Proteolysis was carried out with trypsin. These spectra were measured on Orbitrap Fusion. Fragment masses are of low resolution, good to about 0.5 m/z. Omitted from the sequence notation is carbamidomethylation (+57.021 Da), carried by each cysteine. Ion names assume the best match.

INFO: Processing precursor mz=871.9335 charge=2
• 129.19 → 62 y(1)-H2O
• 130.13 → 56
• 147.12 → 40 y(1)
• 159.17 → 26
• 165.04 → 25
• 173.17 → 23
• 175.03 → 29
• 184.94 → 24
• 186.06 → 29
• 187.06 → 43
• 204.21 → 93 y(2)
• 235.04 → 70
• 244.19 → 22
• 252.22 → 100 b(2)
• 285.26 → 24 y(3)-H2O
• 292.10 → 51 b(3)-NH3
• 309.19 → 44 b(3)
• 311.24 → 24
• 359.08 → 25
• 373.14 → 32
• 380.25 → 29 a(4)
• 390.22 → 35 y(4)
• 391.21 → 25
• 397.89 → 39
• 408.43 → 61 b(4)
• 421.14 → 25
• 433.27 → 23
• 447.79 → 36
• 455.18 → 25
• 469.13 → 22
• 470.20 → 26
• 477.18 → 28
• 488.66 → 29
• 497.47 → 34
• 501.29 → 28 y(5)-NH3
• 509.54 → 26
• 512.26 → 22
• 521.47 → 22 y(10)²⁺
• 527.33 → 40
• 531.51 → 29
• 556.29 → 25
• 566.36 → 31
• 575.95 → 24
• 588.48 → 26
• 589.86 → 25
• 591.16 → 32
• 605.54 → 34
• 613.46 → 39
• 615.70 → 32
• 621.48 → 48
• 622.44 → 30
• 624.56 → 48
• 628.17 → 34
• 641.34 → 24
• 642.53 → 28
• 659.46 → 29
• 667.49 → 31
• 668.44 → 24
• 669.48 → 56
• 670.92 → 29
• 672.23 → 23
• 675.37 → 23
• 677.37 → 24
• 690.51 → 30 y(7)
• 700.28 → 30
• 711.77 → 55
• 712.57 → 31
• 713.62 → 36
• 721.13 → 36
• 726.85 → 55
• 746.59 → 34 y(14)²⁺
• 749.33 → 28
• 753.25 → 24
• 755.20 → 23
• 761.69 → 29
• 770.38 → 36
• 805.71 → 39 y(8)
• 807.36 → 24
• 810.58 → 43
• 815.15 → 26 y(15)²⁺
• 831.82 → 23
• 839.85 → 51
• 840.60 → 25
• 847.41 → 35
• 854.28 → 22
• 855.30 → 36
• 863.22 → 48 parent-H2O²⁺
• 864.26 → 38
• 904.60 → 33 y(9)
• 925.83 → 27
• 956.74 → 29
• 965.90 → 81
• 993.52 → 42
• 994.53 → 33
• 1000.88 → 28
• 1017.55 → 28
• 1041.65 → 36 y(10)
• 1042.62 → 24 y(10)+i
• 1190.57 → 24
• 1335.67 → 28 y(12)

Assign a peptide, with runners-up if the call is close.
NHGVFFHVDATQSVGK (confidence 99%)

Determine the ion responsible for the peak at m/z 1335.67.
That's y(12) at m/z 1335.67, in other words the last 12 residues (FFHVDATQSVGK), charge 1+.

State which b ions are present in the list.
b2, b3 and b4.

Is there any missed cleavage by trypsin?
None present.